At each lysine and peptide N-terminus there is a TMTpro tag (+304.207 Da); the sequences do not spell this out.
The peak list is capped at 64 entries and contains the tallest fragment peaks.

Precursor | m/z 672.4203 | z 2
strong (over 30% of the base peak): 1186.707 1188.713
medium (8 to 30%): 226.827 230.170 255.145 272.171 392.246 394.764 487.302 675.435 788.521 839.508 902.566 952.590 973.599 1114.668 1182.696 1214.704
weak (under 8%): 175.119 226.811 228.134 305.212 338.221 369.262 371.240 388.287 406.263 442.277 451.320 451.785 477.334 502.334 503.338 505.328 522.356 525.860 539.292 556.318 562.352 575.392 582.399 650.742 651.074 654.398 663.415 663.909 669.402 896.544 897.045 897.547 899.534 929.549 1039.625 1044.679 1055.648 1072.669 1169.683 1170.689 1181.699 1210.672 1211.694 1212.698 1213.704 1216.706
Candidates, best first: {"SIGLLNAVPR": 0.99}
PTMs: only the fixed ones; Chemical formula: C54[13C]7H107N15[15N]2O16; Cleavages seen: 9 of 9; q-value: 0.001
Interpreted peaks: b4 675.435, b7 973.599, y2-NH3 255.145, y2 272.171, b1 392.246, b5 788.521, y8 839.508, b6 902.566, y9 952.590, b8 1072.669, b3 562.352, y1 175.119, b2 505.328, tag ion 305.212, y6 669.402, precursor-H2O 2+ 663.415, y4 442.277, y3 371.240, precursor-NH3 2+ 663.909, y5-NH3 539.292, a2 477.334, y5 556.318, b8-NH3 1055.648, a8 1044.679

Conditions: Proteins were subjected to digestion with trypsin. The instrument was Orbitrap Fusion Lumos.